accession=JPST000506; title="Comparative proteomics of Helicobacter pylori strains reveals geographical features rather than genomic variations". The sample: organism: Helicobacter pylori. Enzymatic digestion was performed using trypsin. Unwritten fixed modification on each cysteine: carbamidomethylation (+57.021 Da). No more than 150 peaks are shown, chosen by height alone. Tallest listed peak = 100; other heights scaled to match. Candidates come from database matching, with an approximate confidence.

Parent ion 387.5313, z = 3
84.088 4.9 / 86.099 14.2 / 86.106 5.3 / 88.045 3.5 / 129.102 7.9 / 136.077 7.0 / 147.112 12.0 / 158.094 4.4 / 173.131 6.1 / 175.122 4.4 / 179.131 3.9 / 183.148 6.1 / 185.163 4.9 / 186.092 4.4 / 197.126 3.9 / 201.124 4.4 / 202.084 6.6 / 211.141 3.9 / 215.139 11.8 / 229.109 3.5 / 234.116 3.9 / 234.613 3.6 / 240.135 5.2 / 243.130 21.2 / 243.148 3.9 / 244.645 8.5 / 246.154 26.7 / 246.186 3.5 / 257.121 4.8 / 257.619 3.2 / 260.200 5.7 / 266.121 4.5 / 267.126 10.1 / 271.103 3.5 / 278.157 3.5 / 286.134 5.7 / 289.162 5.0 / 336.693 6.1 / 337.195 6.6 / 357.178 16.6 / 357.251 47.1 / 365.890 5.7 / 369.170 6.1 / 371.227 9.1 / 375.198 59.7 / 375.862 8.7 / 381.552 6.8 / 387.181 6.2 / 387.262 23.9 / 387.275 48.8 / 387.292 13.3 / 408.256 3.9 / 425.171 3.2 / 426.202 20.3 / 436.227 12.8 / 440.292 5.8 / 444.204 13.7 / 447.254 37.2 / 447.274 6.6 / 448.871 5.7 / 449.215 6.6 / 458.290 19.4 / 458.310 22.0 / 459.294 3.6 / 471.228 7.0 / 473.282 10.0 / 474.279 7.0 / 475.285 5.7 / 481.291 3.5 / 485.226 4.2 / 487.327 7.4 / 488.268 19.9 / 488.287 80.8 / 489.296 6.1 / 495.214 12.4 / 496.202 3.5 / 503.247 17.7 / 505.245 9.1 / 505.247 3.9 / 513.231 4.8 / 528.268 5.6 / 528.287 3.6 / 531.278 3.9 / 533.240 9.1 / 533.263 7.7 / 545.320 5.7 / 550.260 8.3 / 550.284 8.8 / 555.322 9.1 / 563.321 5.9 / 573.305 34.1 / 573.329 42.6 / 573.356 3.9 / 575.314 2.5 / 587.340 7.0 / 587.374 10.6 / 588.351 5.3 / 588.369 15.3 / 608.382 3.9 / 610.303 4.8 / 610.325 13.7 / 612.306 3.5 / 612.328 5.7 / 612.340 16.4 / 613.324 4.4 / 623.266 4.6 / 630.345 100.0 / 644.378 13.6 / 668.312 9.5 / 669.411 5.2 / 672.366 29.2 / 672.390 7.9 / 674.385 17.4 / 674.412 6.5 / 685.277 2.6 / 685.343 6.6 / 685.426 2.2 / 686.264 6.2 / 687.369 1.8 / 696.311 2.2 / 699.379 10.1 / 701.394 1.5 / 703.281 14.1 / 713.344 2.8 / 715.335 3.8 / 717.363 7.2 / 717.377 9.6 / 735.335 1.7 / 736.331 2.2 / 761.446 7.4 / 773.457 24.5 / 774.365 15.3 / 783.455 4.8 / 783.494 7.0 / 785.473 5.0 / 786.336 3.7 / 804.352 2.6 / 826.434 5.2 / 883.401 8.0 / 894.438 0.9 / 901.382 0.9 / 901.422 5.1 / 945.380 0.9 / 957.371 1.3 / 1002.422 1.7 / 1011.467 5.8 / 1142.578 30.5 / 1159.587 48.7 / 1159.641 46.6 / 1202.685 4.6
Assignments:
mz,ion
147.112,y1
260.200,y2
357.251,y3
179.131,y3^2+
458.290,y4
573.329,y5
630.345,y6
717.377,y7
243.130,b2
357.178,b3
444.204,b4
703.281,b7
901.382,b9
129.102,y1-H2O
440.292,y4-H2O
555.322,y5-H2O
278.157,y5-H2O^2+
612.340,y6-H2O
699.379,y7-H2O
901.422,y9-NH3
426.202,b4-H2O
513.231,b5-H2O
685.277,b7-H2O
686.264,b7-NH3
786.336,b8-H2O
215.139,a2
86.099,immonium L/I
459.294,y4 isotope
ID: LENSSGDTPIK
Certainty: secure, 99%
Modified residues: none; Elemental formula: C48H81N13O20; Monoisotopic mass: 1159.5721 Da; Matched intensity: 27%; Protein match: Fructose-1,6-bisphosphatase class 1 (fbp, O25936); Location: 43-53; Species: Helicobacter pylori; Measured neutral mass: 1159.572 Da